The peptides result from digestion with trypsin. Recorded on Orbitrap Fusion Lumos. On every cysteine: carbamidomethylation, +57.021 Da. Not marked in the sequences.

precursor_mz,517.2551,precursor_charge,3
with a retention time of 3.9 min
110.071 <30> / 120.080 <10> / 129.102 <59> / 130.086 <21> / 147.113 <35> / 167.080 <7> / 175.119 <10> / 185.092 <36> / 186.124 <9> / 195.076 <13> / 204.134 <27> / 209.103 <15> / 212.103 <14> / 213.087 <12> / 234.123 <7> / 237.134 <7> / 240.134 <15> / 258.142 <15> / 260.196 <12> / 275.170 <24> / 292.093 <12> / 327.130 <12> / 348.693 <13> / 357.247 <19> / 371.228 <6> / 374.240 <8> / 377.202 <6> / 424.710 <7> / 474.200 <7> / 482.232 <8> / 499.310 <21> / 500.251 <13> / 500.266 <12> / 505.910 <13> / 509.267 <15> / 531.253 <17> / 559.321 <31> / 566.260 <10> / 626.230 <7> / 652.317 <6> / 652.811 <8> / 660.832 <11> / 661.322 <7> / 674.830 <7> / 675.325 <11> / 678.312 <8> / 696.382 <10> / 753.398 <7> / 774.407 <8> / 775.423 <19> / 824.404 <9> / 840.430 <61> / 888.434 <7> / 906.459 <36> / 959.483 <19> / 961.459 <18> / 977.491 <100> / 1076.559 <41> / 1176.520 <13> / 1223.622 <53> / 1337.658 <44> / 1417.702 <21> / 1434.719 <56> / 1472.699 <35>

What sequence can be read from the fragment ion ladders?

The 3+ precursor ion, m/z 517.2551, has neutral mass 1548.743 Da.

We read the y series from the C-terminus, starting from water plus a proton (19.018):
y1 147.113: +128.095 = K
y2 204.134: +57.021 = G
y3 275.170: +71.036 = A
y4 374.240: +99.070 = V
y ion 559.321: +185.081 = a gap (could be A + N, or G + Q, in either order)
y ion 696.382: +137.061 = H
y ion 753.398: +57.016 = G
y ion 840.430: +87.032 = S
y ion 977.491: +137.061 = H
y ion 1076.559: +99.068 = V
y ion 1223.622: +147.063 = F
y ion 1337.658: +114.036 = N
y ion 1434.719: +97.061 = P
Intact peptide (MH+) less the final y ion: 115.03 = D

b ions, from the N-terminus, starting at a proton (1.007):
b2 213.087: +212.080 = a gap (could be D + P, in either order)
b3 327.130: +114.043 = N
b4 474.200: +147.070 = F
b ion 1176.520: +702.320 = a gap of unknown composition

That gives DPNFVHSGH[185.081 Da]VAGK; these steps do not settle the rest.

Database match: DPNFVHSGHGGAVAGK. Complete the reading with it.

- GGA: calculated 185.080, observed 185.081
Total: 1548.743 Da calculated, 1548.743 Da from the precursor.

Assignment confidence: firm, 99%
Peak assignments:
* 147.113 = y1
* 204.134 = y2
* 275.170 = y3
* 374.240 = y4
* 559.321 = y7
* 696.382 = y8
* 348.693 = y8(2+)
* 753.398 = y9
* 377.202 = y9(2+)
* 840.430 = y10
* 977.491 = y11
* 1076.559 = y12
* 1223.622 = y13
* 1337.658 = y14
* 1434.719 = y15
* 213.087 = b2
* 327.130 = b3
* 474.200 = b4
* 1176.520 = b12
* 129.102 = y1-H2O
* 130.086 = y1-NH3
* 186.124 = y2-H2O
* 258.142 = y3-NH3
* 959.483 = y11-H2O
* 660.832 = y14-NH3(2+)
* 1417.702 = y15-NH3
* 195.076 = b2-H2O
* 185.092 = a2
* 212.103 = PN internal
* 237.134 = VH internal
* 110.071 = imm. H
* 120.080 = imm. F